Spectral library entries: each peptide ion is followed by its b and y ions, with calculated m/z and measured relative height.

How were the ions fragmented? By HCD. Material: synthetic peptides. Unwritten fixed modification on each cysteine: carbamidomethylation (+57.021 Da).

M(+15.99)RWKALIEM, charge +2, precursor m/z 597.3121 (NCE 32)
150.058 [32.6] y1
279.101 [27.1] y2
304.144 [10.8] b2
309.663 [4.4] b4++
345.181 [19.3] b5++
392.185 [7.7] y3
401.723 [71.5] b6++
458.265 [48.3] b7++
490.223 [8.9] b3
522.787 [35.7] b8++
576.306 [3.5] y5
618.318 [34.9] b4
689.355 [50.9] b5
802.439 [100.0] b6
890.480 [6.0] y7
915.523 [70.1] b7
1044.566 [9.3] b8

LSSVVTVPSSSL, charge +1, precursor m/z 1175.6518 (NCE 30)
132.102 [0.6] y1
201.123 [8.3] b2
219.134 [3.0] y2
288.155 [4.5] b3
306.166 [5.0] y3
387.224 [14.5] b4
393.198 [3.2] y4
486.292 [13.0] b5
490.251 [100.0] y5
587.340 [9.9] b6
589.319 [10.8] y6
686.408 [4.3] b7
690.367 [0.7] y7
789.435 [0.3] y8

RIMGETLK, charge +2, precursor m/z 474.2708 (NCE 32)
147.113 [78.7] y1
260.197 [21.0] y2
270.192 [3.3] b2
294.152 [1.7] b5++
344.676 [4.3] b6++
361.245 [14.0] y3
401.233 [8.7] b3
458.254 [7.6] b4
490.287 [0.3] y4
547.309 [3.4] y5
587.297 [61.7] b5
678.349 [5.5] y6
688.345 [100.0] b6
791.433 [4.3] y7
801.429 [53.6] b7

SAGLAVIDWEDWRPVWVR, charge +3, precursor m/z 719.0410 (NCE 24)
159.076 [6.5] b2
175.119 [9.9] y1
216.098 [50.1] b3
329.182 [20.0] b4
400.219 [18.1] b5
499.287 [13.4] b6
714.862 [10.8] y10++
772.376 [28.6] y11++
828.918 [87.2] y12++
878.452 [65.0] y13++
913.970 [100.0] y14++
999.023 [29.3] y16++

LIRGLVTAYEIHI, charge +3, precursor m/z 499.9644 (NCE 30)
132.102 [10.8] y1
227.175 [6.0] b2
269.161 [100.0] y2
277.195 [6.6] b5++
337.679 [17.5] y5++
377.253 [15.3] b7++
382.245 [34.5] y3
412.771 [6.2] b8++
423.721 [4.6] y7++
440.298 [8.8] b4
511.287 [29.8] y4
553.382 [74.1] b5
652.450 [89.2] b6
674.351 [91.5] y5
745.388 [47.6] y6
753.498 [31.1] b7
824.535 [30.9] b8
846.436 [32.7] y7

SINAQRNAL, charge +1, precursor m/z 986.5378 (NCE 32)
201.123 [16.0] b2
315.166 [46.7] b3
386.203 [49.3] b4
473.283 [26.2] y4
514.262 [14.6] b5
601.342 [22.6] y5
670.363 [100.0] b6
784.406 [43.3] b7
855.443 [29.4] b8

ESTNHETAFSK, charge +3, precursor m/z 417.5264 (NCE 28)
147.113 [72.2] y1
234.145 [84.2] y2
381.213 [100.0] y3
410.203 [68.6] y7++
452.250 [53.2] y4
467.225 [82.7] y8++
517.749 [98.4] y9++
553.298 [24.4] y5
561.265 [75.5] y10++
682.341 [29.1] y6
819.400 [18.8] y7

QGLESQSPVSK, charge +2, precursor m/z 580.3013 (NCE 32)
147.113 [16.5] y1
186.087 [25.2] b2
234.145 [69.6] y2
299.171 [27.4] b3
323.182 [0.6] y6++
333.213 [7.3] y3
366.698 [1.1] y7++
428.214 [4.3] b4
430.266 [69.8] y4
431.219 [0.4] y8++
487.761 [2.2] y9++
515.246 [2.0] b5
516.272 [0.9] y10++
517.298 [57.8] y5
643.305 [1.0] b6
645.357 [23.6] y6
730.337 [1.7] b7
732.389 [100.0] y7
827.389 [1.2] b8
861.431 [52.1] y8
926.458 [1.2] b9
974.515 [17.9] y9
1013.490 [2.7] b10
1031.537 [17.5] y10

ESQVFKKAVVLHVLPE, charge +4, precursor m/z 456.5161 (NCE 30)
148.060 [29.1] y1
217.082 [6.5] b2
245.113 [45.0] y2
345.140 [10.8] b3
368.897 [4.2] y10+++
444.209 [5.8] b4
456.266 [88.9] b12+++
489.289 [17.8] b13+++
615.366 [14.2] b11++
683.896 [100.0] b12++
733.430 [35.2] b13++
789.972 [6.6] b14++

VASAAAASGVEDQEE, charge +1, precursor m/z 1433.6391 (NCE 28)
148.060 [4.3] y1
277.103 [10.1] y2
329.182 [10.6] b4
400.219 [30.7] b5
405.162 [21.7] y3
471.256 [75.3] b6
520.189 [23.3] y4
542.293 [67.7] b7
629.325 [28.6] b8
649.231 [30.2] y5
686.347 [81.7] b9
748.300 [15.1] y6
785.415 [81.4] b10
805.321 [40.0] y7
892.353 [100.0] y8
914.458 [36.0] b11
963.390 [73.0] y9
1029.485 [32.3] b12
1034.427 [38.6] y10
1105.464 [20.6] y11
1157.543 [20.1] b13
1176.501 [6.0] y12
1263.534 [10.1] y13
1286.586 [23.6] b14

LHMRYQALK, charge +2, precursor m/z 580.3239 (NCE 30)
147.113 [75.8] y1
251.150 [53.7] b2
260.197 [27.3] y2
331.234 [11.6] y3
415.211 [35.6] b6++
450.729 [100.0] b7++
507.271 [29.7] b8++
523.782 [67.2] y8++
701.355 [5.0] b5
778.457 [6.8] y6
829.414 [18.1] b6
900.451 [83.9] b7
909.497 [69.7] y7
1013.535 [54.2] b8

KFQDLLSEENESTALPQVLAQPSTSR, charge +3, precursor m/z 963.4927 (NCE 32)
175.119 [2.4] y1
262.151 [1.0] y2
363.199 [0.7] y3
404.229 [1.2] b3
450.231 [0.9] y4
519.256 [3.7] b4
547.283 [36.1] y5
592.325 [21.9] y11++
602.796 [1.2] b10++
632.340 [5.8] b5
648.867 [2.9] y12++
667.317 [10.7] b11++
675.342 [13.2] y6
745.424 [16.2] b6
746.379 [27.1] y7
796.876 [0.9] b14++
832.456 [4.2] b7
859.463 [28.8] y8
958.532 [17.9] y9
961.499 [5.0] b8
964.490 [2.3] y18++
1015.507 [0.7] b18++
1072.527 [1.0] y20++
1086.590 [5.4] y10
1090.542 [7.8] b9
1183.643 [100.0] y11
1204.584 [4.1] b10
1296.727 [6.0] y12
1333.627 [3.8] b11
1367.764 [3.3] y13
1420.659 [0.9] b12
1592.744 [3.7] b14
1705.828 [5.7] b15